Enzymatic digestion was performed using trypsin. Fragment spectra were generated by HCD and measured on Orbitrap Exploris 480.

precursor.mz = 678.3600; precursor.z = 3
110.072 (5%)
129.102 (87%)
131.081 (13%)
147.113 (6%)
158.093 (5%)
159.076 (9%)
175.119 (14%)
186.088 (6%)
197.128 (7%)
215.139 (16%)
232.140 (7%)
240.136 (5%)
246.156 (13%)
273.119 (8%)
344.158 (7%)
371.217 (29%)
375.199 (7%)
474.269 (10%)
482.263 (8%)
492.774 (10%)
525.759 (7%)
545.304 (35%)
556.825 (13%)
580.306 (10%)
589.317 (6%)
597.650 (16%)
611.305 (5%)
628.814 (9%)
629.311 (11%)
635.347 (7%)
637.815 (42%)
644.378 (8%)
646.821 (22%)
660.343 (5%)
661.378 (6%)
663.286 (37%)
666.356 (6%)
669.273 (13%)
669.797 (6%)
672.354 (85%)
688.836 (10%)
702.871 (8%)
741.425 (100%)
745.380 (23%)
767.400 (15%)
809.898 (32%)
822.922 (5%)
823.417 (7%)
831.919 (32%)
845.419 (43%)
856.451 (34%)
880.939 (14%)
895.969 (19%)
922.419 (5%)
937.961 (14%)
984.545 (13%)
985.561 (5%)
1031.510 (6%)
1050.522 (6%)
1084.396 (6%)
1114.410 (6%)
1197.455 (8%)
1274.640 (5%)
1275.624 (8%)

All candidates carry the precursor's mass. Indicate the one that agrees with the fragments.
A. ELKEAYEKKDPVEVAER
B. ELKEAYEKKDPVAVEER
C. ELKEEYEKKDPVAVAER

C (ELKEEYEKKDPVAVAER).

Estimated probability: 0.99
Ion assignments:
y7+	741.43
precursor-H2O+++	672.35
b10-H2O++	637.82
y5+	545.30
y8+	856.45
y14++	831.92
y7++	371.22
b10++	646.82
y15++	895.97
a2+	215.14
y15+++	597.65
y13++	767.40
y1+	175.12
y9+	984.55
y10++	556.83
b5+	629.31
b9-H2O++	580.31
y9++	492.77
y4+	474.27
b4-H2O+	482.26
y12++	702.87
y6+	644.38
b10-NH3+	1275.62
internal PV	197.13
y3+	375.20
y14-H2O++ 13C	823.42
y16+++	635.35
b8-H2O+	1031.51
y1-NH3+	158.09
y14-H2O++	822.92
b5-H2O+	611.31